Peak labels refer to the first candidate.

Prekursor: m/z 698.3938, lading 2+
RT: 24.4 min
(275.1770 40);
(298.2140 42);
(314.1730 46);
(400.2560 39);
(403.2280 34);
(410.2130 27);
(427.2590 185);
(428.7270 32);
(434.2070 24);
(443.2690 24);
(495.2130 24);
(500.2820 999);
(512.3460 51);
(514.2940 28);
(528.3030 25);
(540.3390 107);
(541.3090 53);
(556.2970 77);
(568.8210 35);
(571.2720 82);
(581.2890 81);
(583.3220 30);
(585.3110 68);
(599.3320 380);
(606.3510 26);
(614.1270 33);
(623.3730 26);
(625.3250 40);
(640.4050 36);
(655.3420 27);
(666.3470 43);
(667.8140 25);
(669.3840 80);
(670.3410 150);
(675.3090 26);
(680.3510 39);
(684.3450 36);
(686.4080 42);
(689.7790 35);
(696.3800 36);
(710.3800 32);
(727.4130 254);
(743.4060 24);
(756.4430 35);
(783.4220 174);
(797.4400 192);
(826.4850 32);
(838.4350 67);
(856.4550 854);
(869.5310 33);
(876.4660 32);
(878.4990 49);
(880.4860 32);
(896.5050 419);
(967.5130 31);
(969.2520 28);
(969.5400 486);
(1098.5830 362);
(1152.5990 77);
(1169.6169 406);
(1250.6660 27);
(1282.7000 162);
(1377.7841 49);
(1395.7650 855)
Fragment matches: y4 = 500.2820, y7 = 856.4550, y8 = 969.5400, b8 = 896.5050, y10 = 1169.6169, y9 = 1098.5830, y6 = 727.4130, b7 = 797.4400, b4 = 427.2590, y11 = 1282.7000, b5 = 540.3390, b6 = 669.3840, y10-NH3 = 1152.5990, y10^2 = 585.3110, y7-H2O = 838.4350, a5 = 512.3460, b8-H2O = 878.4990, internal LAE = 314.1730, b3 = 298.2140, y3 = 403.2280, y7^2 = 428.7270, y6-NH3 = 710.3800
Leading candidate: LLAEIEQVPQQK, probability 0.99
PTMs: none | Calculated monoisotopic mass: 1394.7769 Da | Mass error: -2.8 ppm | Explained intensity: 63% | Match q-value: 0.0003 | Residues the ladder does not order: Q10-K12

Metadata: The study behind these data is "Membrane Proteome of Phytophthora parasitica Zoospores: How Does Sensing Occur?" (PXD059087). The biological material was derived from Phytophthora nicotianae. The digest was prepared with trypsin. The instrument was timsTOF Pro.